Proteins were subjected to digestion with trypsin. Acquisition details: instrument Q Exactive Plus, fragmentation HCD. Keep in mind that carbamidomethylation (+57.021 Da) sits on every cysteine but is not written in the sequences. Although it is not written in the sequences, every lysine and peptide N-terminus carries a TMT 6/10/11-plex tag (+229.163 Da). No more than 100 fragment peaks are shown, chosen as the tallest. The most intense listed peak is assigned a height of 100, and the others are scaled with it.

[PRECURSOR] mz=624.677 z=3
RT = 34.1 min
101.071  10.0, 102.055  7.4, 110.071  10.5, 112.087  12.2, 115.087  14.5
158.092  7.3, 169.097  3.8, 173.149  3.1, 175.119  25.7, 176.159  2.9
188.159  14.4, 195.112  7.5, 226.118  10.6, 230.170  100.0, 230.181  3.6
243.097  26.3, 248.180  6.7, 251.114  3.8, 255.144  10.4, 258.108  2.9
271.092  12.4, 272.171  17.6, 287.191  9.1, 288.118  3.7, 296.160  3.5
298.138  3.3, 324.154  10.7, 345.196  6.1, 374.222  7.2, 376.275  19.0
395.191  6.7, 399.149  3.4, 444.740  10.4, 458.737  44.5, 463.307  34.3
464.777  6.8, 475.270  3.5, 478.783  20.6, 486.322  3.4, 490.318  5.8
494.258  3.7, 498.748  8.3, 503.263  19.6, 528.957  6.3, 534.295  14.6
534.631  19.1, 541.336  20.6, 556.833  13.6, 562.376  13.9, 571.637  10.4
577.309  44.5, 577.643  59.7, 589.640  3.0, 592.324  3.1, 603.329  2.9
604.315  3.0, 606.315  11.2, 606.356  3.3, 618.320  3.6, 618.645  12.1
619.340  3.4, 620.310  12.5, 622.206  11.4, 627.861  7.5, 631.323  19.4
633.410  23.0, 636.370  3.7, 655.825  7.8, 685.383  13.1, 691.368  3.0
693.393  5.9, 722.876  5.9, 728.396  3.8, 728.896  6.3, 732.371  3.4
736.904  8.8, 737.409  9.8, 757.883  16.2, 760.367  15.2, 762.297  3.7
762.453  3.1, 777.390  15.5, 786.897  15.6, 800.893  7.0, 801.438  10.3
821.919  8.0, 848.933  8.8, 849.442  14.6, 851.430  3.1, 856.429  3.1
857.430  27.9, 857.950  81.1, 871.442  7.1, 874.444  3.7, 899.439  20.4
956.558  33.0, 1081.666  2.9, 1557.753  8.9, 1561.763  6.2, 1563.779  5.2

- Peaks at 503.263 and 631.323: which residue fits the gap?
  The separation is 128.060, consistent with glutamine (Q) at residue mass 128.059.

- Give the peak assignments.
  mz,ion
376.275,y1 +K
463.307,y2 +S
562.376,y3 +V
633.410,y4 +A
762.453,y5 +E
956.558,y7 +PP
478.783,y7(2+)
556.833,y8(2+) +R
685.383,y10(2+) +QE
287.191,b1 +G
374.222,b2 +S
503.263,b3 +E
631.323,b4 +Q
760.367,b5 +E
458.737,b6(2+) +R
620.310,b9(2+) +PPE
655.825,b10(2+) +A
899.439,b6-NH3
498.748,b7-NH3(2+)
475.270,a3
603.329,a4
732.371,a5
298.138,int. PEA
324.154,int. PPE
395.191,int. PPEA
494.258,int. PPEAV
101.071,imm(Q)
102.055,imm(E)
112.087,imm(R-NH3)
230.170,whole tag

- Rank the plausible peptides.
  GSEQERPPEAVSK
Conf.: 99%